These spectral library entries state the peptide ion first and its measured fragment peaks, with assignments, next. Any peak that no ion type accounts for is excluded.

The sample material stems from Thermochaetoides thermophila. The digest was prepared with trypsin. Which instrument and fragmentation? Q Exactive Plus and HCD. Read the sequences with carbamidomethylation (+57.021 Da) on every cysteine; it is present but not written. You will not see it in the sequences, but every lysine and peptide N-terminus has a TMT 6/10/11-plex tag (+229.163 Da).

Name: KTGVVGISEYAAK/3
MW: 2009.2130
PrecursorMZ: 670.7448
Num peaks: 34
136.075 139 imm. Y
217.081 59 int SE
230.169 444 tag ion
373.250 104 b3++
376.274 426 y1
422.785 438 b4++
447.311 661 y2
472.319 399 b5++
500.830 999 b6++
518.348 695 y3
557.372 569 b7++
587.428 65 b1
591.883 112 b8-H2O++
600.887 402 b8++
656.404 299 b9-H2O++
664.739 189 parent-H2O+++
665.409 940 b9++
681.411 647 y4
703.891 60 y12-NH3++
746.941 352 b10++
782.461 194 b11++
810.455 322 y5
816.573 61 a4
817.978 96 b12++
844.566 177 b4
897.486 793 y6
943.631 132 b5
1000.652 204 b6
1010.575 84 y7
1067.590 348 y8
1113.737 97 b7
1166.659 127 y9
1200.764 47 b8
1329.819 72 b9
Estimated confidence: almost certain

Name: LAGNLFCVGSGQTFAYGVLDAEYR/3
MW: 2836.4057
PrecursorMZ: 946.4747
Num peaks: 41
120.080 340 imm. F
133.043 181 imm. C(cam)
136.075 91 imm. Y
145.060 60 int GS
175.119 157 y1
186.087 58 int GQ
221.128 62 int TF-CO
230.170 89 tag ion
232.111 57 int CV-CO
249.123 66 int TF
260.105 53 int CV
317.127 68 int CVG
320.159 56 int TFA
321.155 58 y2-NH3
330.140 47 int GSGQ
338.181 348 y2
343.253 85 b1
414.291 94 b2
467.223 56 y3
538.261 541 y4
585.355 544 b4
653.289 283 y5
670.444 135 a5
698.439 981 b5
766.372 426 y6
817.512 108 a6
845.507 957 b6
865.439 176 y7
922.462 999 y8
977.543 192 a7
1005.537 816 b7
1076.613 96 a8
1085.524 812 y9
1104.606 582 b8
1156.561 613 y10
1161.628 265 b9
1248.660 189 b10
1303.630 438 y11
1305.674 153 b11
1404.677 250 y12
1433.737 54 b12
Estimated confidence: almost certain

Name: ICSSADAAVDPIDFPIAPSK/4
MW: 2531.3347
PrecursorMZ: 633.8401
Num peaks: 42
120.081 76 imm. F
183.149 158 int PI-CO
185.092 31 int PS
187.071 45 int AD
211.144 96 int PI
213.087 33 int DP
230.170 84 tag ion
258.108 34 int ADA
274.103 28 int SAD
280.683 313 y3++
282.180 60 int PIA
286.139 26 int AVD
316.201 47 y4++
326.170 343 int DPI
343.253 56 b1
360.154 22 int DFP
376.275 146 y1
421.270 34 y6++
441.197 197 int DPID
463.307 293 y2
473.238 119 int PIDF
503.285 73 b2
542.348 22 y3-H2O
560.359 999 y3
570.293 42 int PIDFP
572.307 27 b3-H2O
590.316 81 b3
631.397 370 y4
659.339 86 b4-H2O
677.348 153 b4
683.375 24 int PIDFPI
730.375 21 b5-H2O
744.481 76 y5
748.386 98 b5
841.534 384 y6
863.412 497 b6
934.449 267 b7
988.600 43 y7
1005.486 329 b8
1103.633 38 y8
1104.544 84 b9
1219.582 165 b10
Estimated confidence: almost certain

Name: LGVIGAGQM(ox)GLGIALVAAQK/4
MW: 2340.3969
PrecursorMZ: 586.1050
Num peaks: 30
101.070 62 imm. Q
143.117 67 int IG-CO
171.112 102 int IG
186.087 109 int GQ
230.169 170 tag ion
242.149 105 int IGA
244.156 99 y2-NH3++
252.670 114 y2++
288.188 84 y3++
376.275 999 y1
471.348 81 a3
487.306 209 y2-NH3
499.343 479 b3
504.333 883 y2
558.343 58 y3-NH3
575.370 875 y3
612.427 418 b4
629.382 65 y4-NH3
646.407 945 y4
669.450 541 b5
740.485 467 b6
745.475 268 y5
797.510 200 b7
858.561 89 y6
925.566 278 b8
929.592 115 y7
1072.597 74 b9
1129.623 175 b10
1242.701 71 b11
1299.727 180 b12
Estimated confidence: almost certain